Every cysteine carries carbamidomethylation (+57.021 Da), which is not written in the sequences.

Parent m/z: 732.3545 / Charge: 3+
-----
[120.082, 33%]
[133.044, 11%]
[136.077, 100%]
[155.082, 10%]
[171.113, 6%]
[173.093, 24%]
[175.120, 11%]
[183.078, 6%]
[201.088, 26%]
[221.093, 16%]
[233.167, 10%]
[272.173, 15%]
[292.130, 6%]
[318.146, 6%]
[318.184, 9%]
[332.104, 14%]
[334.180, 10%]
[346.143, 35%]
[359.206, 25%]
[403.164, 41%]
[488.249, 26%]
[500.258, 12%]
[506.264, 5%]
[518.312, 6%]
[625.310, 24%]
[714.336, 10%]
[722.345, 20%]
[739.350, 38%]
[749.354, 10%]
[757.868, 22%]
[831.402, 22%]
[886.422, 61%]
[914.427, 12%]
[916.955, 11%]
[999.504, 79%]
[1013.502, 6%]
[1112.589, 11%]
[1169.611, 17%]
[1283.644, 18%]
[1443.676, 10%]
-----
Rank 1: EAYGLFACNGILFNHESPR
Probability: 99%
Modified residues: only the fixed ones; Monoisotopic mass: 2194.0266 Da; Precursor error: +6.9 ppm; Cleavages seen: 15 of 18; Taxon: Arabidopsis thaliana; Order not shown by the fragments: E1-A2, Y3-L5
Ions assigned:
120.082 → Imm-F
133.044 → Imm-C(cam)
136.077 → Imm-Y
171.113 → int. GL
173.093 → a2
175.120 → y1
183.078 → b2-H2O
201.088 → b2
221.093 → int. YG
272.173 → y2
292.130 → int. AYG
318.184 → int. GLF
332.104 → int. CNG
334.180 → int. YGL
346.143 → b3-H2O
359.206 → y3
403.164 → b4-H2O
488.249 → y4
500.258 → y8++
625.310 → y5
722.345 → y12++
739.350 → y6
749.354 → y13-NH3++
757.868 → y13++
831.402 → y14++
886.422 → y7
999.504 → y8
1112.589 → y9
1169.611 → y10
1283.644 → y11
1443.676 → y12

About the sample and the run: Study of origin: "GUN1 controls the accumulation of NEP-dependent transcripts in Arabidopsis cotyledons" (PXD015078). This sample is of Arabidopsis thaliana origin. Sample details: strain: Col-0; genotype: wild type; material: seedlings (cotyledons); treatment: lincomycin; time: 6 days after sowing; extract: soluble protein fraction. Enzyme: trypsin. Acquisition was done on Q Exactive.